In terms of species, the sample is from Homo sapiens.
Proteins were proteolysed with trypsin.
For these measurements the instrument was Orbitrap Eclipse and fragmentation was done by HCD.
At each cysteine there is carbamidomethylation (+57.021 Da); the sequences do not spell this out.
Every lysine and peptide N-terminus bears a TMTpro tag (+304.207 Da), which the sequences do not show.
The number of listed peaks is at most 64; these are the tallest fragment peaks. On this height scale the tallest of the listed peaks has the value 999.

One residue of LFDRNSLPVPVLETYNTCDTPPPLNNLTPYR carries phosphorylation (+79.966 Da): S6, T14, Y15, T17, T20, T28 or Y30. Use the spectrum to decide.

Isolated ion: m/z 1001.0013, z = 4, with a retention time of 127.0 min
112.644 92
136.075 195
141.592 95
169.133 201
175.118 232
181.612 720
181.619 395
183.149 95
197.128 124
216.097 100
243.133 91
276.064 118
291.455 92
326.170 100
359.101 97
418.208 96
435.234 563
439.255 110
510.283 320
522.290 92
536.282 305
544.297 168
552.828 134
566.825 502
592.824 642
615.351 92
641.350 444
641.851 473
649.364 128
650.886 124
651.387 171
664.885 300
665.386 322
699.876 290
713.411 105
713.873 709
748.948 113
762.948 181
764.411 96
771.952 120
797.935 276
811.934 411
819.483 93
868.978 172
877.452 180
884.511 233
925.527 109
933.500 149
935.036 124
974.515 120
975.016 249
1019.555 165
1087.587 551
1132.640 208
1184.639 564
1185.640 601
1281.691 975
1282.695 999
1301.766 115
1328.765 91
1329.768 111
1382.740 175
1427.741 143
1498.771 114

Result: site S6, LFDRNS[Phospho]LPVPVLETYNTCDTPPPLNNLTPYR. Modification at S6 explains b_9++ at 713.873 and b_11++ at 811.934; modification at T14 does not. Checked against b_9++ at 713.873 and b_11++ at 811.934: S6 fits, no fit for Y15. b_9++ at 713.873 and b_11++ at 811.934 will fit S6 but will not fit T17.

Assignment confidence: 0.99
Peak assignments: {"y_1": 175.118, "y_3": 435.234, "y_4": 536.282, "y_5": 649.364, "y_7": 877.452, "y_9": 1087.587, "y_9++": 544.297, "y_10": 1184.639, "y_10++": 592.824, "y_11": 1281.691, "y_11++": 641.350, "y_12": 1382.740, "b_9++": 713.873, "b_11++": 811.934, "y_3-NH3": 418.208, "b_6-H3PO4": 1019.555, "b_6-H3PO4++": 510.283, "b_7-H3PO4": 1132.640, "b_7-H3PO4++": 566.825, "b_8-H3PO4++": 615.351, "b_9-H3PO4": 1328.765, "b_9-H3PO4++": 664.885, "b_10-H3PO4++": 713.411, "b_11-H3PO4++": 762.948, "b_14-H2O++": 974.515, "b_14-NH3++": 975.016, "int PV-CO": 169.133, "int PV": 197.128, "int NT": 216.097, "int LE": 243.133, "int CD": 276.064, "int PVLE": 439.255, "Y immonium": 136.075, "y_11++ iso1": 641.851, "b_9-H3PO4++ iso1": 665.386, "y_10 iso1": 1185.640, "y_11 iso1": 1282.695, "b_9-H3PO4 iso1": 1329.768}